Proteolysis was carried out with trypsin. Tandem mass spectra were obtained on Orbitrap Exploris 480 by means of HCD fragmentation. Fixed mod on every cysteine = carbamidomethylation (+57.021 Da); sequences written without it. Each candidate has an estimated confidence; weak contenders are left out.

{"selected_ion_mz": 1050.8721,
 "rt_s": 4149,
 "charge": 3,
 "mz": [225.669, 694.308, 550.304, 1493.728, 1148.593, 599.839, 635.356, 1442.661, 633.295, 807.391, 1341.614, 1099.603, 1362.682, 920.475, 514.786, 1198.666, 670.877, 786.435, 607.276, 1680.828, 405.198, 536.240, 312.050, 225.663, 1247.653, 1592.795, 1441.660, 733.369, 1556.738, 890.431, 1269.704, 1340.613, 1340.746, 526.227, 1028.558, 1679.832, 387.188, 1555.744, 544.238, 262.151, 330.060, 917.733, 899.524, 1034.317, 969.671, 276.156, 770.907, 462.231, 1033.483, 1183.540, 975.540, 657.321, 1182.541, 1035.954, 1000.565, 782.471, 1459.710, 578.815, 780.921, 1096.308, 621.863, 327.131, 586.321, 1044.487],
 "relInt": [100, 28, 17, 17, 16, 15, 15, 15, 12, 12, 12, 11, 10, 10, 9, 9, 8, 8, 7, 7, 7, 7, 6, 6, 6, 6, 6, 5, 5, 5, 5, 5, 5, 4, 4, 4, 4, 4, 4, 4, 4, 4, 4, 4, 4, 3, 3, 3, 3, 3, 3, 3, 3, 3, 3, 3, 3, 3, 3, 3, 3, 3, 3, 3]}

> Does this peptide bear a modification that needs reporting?
None.

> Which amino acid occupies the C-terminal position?
The residue is lysine (K).

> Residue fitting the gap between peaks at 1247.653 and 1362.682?
Peak-to-peak difference 115.029; matches aspartate (D), residue mass 115.027.

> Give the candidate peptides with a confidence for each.
SITKDQIIEAVAAMSVMDVVELISAMEEK
ID confidence: firm

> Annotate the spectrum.
y2 (276.156); y3-H2O (387.188); y3 (405.198); b9++ (514.786); y4 (536.240); b10++ (550.304); b11++ (599.839); y5 (607.276); b12++ (635.356); b13++ (670.877); y6 (694.308); b15-H2O++ (770.907); b7 (786.435); y7 (807.391); b8 (899.524); y8 (920.475); a9 (1000.565); b9 (1028.558); b10 (1099.603); y10 (1148.593); b11 (1198.666); y11 (1247.653); b12 (1269.704); b13 (1340.746); y12 (1362.682); y13 (1493.728); y14 (1592.795); y15 (1679.832); y15 M+1 (1680.828)

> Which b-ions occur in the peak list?
b7, b8, b9, b10, b11, b12 and b13.

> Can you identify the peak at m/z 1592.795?
mz=1592.795; ion=y14; description=the last 14 residues (VMDVVELISAMEEK), charge 1+